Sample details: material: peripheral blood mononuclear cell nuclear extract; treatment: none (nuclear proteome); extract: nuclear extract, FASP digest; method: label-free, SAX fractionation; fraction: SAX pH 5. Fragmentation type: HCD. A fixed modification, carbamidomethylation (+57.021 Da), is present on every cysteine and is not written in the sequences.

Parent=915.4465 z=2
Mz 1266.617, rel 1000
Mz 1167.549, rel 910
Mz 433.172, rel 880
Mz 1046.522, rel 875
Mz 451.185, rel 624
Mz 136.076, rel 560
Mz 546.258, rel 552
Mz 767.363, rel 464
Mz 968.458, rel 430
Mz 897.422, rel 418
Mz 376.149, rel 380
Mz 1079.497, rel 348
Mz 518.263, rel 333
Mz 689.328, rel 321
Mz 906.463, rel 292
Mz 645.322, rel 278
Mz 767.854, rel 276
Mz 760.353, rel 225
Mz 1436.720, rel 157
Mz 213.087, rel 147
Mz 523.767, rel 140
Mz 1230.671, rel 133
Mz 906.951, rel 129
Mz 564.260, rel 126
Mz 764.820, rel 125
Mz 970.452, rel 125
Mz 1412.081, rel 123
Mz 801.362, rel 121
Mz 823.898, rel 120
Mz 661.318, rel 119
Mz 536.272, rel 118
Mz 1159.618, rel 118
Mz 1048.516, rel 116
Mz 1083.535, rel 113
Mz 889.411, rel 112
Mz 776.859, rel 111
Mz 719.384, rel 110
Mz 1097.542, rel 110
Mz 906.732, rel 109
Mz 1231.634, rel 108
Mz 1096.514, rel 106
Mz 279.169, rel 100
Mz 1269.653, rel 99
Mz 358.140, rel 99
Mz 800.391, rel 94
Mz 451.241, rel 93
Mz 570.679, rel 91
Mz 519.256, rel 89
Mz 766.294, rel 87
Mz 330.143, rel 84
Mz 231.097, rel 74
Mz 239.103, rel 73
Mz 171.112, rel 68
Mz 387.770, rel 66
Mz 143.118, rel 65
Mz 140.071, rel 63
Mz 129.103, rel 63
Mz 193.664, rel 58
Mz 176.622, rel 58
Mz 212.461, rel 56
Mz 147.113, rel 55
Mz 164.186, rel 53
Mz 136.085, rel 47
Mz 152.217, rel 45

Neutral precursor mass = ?
First m/z − 1.00728, then × 2: 1828.878 Da.

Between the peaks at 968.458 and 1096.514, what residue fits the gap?
The distance between the peaks is 128.056, which fits the residue mass of glutamine (Q), 128.059.

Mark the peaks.
279.169 is y2, 689.328 is y6, 760.353 is y7, 897.422 is y8, 968.458 is y9, 1096.514 is y10, 1167.549 is y11, 1266.617 is y12, 1436.720 is y14, 800.391 is y15(2+), 231.097 is b2, 451.185 is b4, 564.260 is b5, 1079.497 is y10-NH3, 213.087 is b2-H2O, 376.149 is b3-H2O, 433.172 is b4-H2O, 546.258 is b5-H2O, 645.322 is b6-H2O, 767.363 is b15-H2O(2+), 767.854 is b15-NH3(2+), 823.898 is b16-H2O(2+), 536.272 is a5, 143.118 is internal-GI-CO, 171.112 is internal-GI, 136.076 is imm(Y)

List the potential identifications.
ETYGIVAQAHAHEGSIF (confidence 99%)

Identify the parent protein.
Echinoderm microtubule-associated protein-like 3 (EML3, Q32P44), residues 502 to 518.